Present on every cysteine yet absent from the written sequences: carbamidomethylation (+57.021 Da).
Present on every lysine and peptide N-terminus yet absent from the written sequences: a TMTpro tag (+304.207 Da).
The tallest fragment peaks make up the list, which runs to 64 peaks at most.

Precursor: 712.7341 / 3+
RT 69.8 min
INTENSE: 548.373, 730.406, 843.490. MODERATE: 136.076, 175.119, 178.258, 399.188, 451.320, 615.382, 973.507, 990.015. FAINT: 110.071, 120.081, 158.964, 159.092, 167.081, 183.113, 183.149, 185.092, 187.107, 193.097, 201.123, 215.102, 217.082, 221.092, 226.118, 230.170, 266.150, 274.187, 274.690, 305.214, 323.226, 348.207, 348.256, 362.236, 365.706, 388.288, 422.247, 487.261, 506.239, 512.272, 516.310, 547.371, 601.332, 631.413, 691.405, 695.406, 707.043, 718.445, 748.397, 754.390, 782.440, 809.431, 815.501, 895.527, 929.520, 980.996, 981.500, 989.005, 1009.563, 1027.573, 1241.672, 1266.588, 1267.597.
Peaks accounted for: 451.320 y1+ +K, 548.373 y2+ +P, 274.690 y2++, 695.406 y3+ +M(+15.99), 348.207 y3++, 782.440 y4+ +S, 895.527 y5+ +L, 362.236 b1+ +G, 516.310 b3+ +PG, 615.382 b4+ +V, 730.406 b5+ +D, 843.490 b6+ +L, 1027.573 b8+ +PS, 1241.672 b10+ +VD, 631.413 y3-CH4SO+, 718.445 y4-CH4SO+, 1009.563 b8-H2O+, 691.405 prec-CH4SO+++, 167.081 int PS-H2O, 183.113 int LS-H2O, 185.092 int PS, 187.107 int SV, 201.123 int LS, 215.102 int VD, 399.188 int PSVD, 512.272 int PSVDL, 305.214 tag ion
Sequences that fit:
- GPGVDLPSVDLSM(+15.99)PK	very high, 99%
Molecular formula: C82[13C]14H160N18[15N]4O29S
Precursor mass error: +0.5 ppm
Cleavages seen: 11 of 14
Organism: Mus musculus
Stretches of unproven order: P2-G3, P7-S8, V9-D10

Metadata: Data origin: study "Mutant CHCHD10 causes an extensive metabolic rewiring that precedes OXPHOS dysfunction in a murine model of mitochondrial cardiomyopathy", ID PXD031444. Source organism: Mus musculus. Sample conditions: material: heart. Digestion of the proteins employed trypsin. For these measurements the instrument was Orbitrap Fusion Lumos and fragmentation was done by HCD.